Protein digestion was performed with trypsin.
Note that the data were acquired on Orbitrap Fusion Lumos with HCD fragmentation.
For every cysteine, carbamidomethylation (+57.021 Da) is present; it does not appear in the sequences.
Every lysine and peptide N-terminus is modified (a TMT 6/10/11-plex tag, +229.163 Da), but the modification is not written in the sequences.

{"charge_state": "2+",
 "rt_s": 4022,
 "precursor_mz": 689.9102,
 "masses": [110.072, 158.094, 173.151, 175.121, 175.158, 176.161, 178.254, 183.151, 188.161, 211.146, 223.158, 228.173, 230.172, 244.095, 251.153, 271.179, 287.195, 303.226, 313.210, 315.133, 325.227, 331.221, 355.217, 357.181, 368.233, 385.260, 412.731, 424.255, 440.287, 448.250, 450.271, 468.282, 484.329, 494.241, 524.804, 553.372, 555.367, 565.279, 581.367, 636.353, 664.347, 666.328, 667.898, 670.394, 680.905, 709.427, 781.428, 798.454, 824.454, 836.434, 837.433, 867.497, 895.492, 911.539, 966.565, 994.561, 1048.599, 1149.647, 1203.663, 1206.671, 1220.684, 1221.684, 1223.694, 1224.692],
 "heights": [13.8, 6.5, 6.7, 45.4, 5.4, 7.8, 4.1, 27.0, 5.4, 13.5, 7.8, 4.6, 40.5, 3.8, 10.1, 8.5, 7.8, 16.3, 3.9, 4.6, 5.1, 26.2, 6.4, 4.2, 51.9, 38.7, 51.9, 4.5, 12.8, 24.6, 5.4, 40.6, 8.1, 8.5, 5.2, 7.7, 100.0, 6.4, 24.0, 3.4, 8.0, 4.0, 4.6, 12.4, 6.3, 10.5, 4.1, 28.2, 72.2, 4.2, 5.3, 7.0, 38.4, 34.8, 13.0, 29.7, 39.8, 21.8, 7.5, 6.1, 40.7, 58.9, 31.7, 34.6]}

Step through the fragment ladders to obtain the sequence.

In neutral form, the 2+ precursor at m/z 689.9102 has a mass of 1377.806 Da.

y series, read from the C-terminus, beginning at water plus a proton (19.018):
y1 175.121: +156.103 = R
y3 385.260: +210.139 = possibly L/I + P
y4 484.329: +99.069 = V
y5 555.367: +71.038 = A
y6 670.394: +115.027 = D
y7 798.454: +128.060 = Q
y8 911.539: +113.085 = L/I
y9 1048.599: +137.060 = H
Subtracting the last y ion from MH+: 330.21 = T with the terminal +229.16

b series, read from the N-terminus, starting from a proton (1.007):
b1 331.221: +330.214 = T with the terminal +229.16
b2 468.282: +137.061 = H
b3 581.367: +113.085 = L/I
b4 709.427: +128.060 = Q
b5 824.454: +115.027 = D
b6 895.492: +71.038 = A
b7 994.561: +99.069 = V
Spacing between the final b ion and MH+ minus water: 366.24 = residues not identified by this step

What the steps support is THLQDAV<210.139>R; they leave the rest open. Leu and Ile weigh the same, so both are written L.

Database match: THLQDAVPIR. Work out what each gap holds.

PI accounts for the 210.139 gap (calc. 210.137).
Calculated mass 1377.793 Da; observed 1377.806 Da.

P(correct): 0.99
Assigned peaks: 175.121 y1, 385.260 y3, 484.329 y4, 555.367 y5, 670.394 y6, 798.454 y7, 911.539 y8, 1048.599 y9, 524.804 y9²⁺, 331.221 b1, 468.282 b2, 581.367 b3, 709.427 b4, 824.454 b5, 412.731 b5²⁺, 895.492 b6, 448.250 b6²⁺, 994.561 b7, 158.094 y1-NH3, 271.179 y2-NH3, 368.233 y3-NH3, 781.428 y7-NH3, 450.271 b2-H2O, 303.226 a1, 440.287 a2, 553.372 a3, 867.497 a6, 966.565 a7, 680.905 prec-H2O²⁺, 183.151 int. PI-CO, 211.146 int. PI, 223.158 int. HL-CO, 244.095 int. QD, 251.153 int. HL, 315.133 int. QDA, 357.181 int. LQD, 494.241 int. HLQD, 110.072 imm(H), 230.172 whole tag